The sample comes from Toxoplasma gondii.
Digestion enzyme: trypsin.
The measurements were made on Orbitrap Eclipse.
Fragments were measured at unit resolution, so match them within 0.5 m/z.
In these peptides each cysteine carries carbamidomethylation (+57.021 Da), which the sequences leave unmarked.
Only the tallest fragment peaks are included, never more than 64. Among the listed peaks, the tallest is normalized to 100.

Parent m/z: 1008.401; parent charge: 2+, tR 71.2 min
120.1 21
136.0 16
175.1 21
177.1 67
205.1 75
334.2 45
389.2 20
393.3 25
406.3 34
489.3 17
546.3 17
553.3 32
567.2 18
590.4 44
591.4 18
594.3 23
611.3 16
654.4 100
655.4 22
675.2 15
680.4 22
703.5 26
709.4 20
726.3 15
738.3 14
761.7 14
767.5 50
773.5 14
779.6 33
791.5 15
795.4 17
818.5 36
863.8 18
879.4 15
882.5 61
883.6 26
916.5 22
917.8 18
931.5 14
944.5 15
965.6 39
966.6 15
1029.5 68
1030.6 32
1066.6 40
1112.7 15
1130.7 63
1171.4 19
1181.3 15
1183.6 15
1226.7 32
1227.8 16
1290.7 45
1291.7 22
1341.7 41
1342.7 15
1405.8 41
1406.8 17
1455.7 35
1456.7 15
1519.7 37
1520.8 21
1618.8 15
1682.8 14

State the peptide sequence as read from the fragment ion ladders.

With a charge of 2+, the precursor at m/z 1008.401 amounts to 2014.787 Da as a neutral molecule.

y series | from C-terminus | start H2O + H+ (19.018):
y1 175.1: +156.1 = R
y3 406.3: +231.2 = a gap consistent with A + C(+57.02)
y4 553.3: +147.0 = tentatively F, or M(+15.99)
y5 654.4: +101.1 = T
y6 767.5: +113.1 = L/I
y7 882.5: +115.0 = D
y8 1029.5: +147.0 = F
y9 1130.7: +101.2 = T
y10 1290.7: +160.0 = C(+57.02)
y11 1405.8: +115.1 = D
y12 1519.7: +113.9 = N
y13 1682.8: +163.1 = Y
Final y -> MH+: 333.0 = a gap consistent with F + W, or M(+15.99) + W

b series, read from the N-terminus, starting from a proton (1.007):
b2 205.1: +204.1 = a gap consistent with F + G, or G + M(+15.99)
b3 334.2: +129.1 = E
b5 611.3: +277.1 = a gap consistent with N + Y
b6 726.3: +115.0 = D

Reading, N- to C-terminus: [204.1]EYNDCTFDLT[147.0][231.2]R (unresolved stretches are given as masses). Leu and Ile weigh the same, so both are written L.

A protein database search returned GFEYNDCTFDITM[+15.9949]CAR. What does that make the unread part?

204.1 = GF (calculated 204.090)
147.0 = M[+15.9949] (calculated 147.035)
231.2 = C[+57.0215]A (calculated 231.068)
Peptide mass: 2014.786 Da (calculated).

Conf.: very strong, 99%
What each peak is: immonium F (120.1) | immonium Y (136.0) | y1 (175.1) | a2 (177.1) | b2 (205.1) | b3 (334.2) | y3-NH3 (389.2) | y3 (406.3) | y4 (553.3) | b5-NH3 (594.3) | b5 (611.3) | y5 (654.4) | y5 isotope (655.4) | y11++ (703.5) | b6-NH3 (709.4) | b6 (726.3) | y6 (767.5) | y7 (882.5) | y7 isotope (883.6) | y8 (1029.5) | y8 isotope (1030.6) | y9-H2O (1112.7) | y9 (1130.7) | y10 (1290.7) | y10 isotope (1291.7) | y11 (1405.8) | y11 isotope (1406.8) | y12 (1519.7) | y12 isotope (1520.8) | y13 (1682.8)